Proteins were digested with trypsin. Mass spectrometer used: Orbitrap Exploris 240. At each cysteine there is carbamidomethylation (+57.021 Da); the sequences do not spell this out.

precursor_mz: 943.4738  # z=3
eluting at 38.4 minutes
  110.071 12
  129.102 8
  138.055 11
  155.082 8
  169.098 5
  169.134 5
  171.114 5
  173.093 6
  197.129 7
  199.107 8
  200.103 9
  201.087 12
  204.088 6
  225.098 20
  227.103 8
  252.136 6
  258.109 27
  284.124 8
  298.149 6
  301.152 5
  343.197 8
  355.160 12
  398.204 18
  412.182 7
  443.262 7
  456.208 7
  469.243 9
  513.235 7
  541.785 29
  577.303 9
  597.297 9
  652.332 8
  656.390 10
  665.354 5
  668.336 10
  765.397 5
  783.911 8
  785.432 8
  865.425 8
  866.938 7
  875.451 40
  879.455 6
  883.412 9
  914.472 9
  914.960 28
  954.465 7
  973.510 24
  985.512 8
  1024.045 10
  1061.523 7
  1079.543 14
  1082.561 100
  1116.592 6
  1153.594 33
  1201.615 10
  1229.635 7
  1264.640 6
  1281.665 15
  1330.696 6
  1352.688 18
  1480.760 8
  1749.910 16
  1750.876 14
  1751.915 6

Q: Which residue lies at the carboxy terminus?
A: K (lysine).

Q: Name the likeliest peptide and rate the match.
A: AEGLGPEQTPVPTAQAQAPAEEGRPAAGK (99%)

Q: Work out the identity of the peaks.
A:
  443.262 y5
  656.390 y7
  785.432 y8
  914.472 y9
  985.512 y10
  1082.561 y11
  541.785 y11^2
  1153.594 y12
  577.303 y12^2
  1281.665 y13
  1352.688 y14
  1480.760 y15
  1749.910 y18
  875.451 y18^2
  973.510 y20^2
  1024.045 y21^2
  1229.635 y25^2
  201.087 b2
  258.109 b3
  883.412 b9
  1079.543 b11
  129.102 y1-H2O
  1264.640 y13-NH3
  668.336 y14-NH3^2
  866.938 y18-NH3^2
  1061.523 b11-H2O
  173.093 a2
  155.082 internal-GP
  169.098 internal-AP
  169.134 internal-PV-CO
  171.114 internal-GL
  197.129 internal-PV
  199.107 internal-TP
  200.103 internal-AQ
  227.103 internal-PE
  284.124 internal-GPE
  301.152 internal-TAQ
  355.160 internal-PEQ
  398.204 internal-PTAQ
  412.182 internal-GPEQ
  456.208 internal-PEQT
  469.243 internal-PTAQA
  597.297 internal-PTAQAQ
  652.332 internal-PEQTPV

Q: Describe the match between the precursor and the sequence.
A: The theoretical m/z is 943.4773, which gives an error of -3.7 ppm.

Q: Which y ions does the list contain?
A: y5, y7, y8, y9, y10, y11, y12, y13, y14, y15, y18, y20, y21 and y25.